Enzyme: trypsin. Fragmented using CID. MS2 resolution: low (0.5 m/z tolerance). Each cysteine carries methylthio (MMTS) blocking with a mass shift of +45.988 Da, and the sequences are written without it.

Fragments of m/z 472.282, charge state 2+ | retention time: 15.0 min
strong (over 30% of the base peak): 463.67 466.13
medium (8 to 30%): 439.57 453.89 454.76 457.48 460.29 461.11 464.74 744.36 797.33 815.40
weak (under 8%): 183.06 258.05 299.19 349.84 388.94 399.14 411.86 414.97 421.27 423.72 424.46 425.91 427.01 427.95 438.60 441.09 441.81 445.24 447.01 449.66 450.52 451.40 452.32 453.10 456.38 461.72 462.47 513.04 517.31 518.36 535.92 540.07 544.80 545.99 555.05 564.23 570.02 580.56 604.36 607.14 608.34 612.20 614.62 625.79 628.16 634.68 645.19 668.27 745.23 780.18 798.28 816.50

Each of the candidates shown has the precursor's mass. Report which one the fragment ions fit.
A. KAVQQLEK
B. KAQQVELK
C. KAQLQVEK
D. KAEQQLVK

A = KAVQQLEK. Matches among the b and y ions: 11 for A, 7 for B, 6 for C and 6 for D.

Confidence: confident, 99%
What each peak is:
mz,ion
183.06,b2-NH3
258.05,y2-H2O
299.19,b3
463.67,precursor-H2O^2
517.31,y4
645.19,y5
668.27,b6
744.36,y6
745.23,y6 13C
797.33,b7
815.40,y7
816.50,y7 13C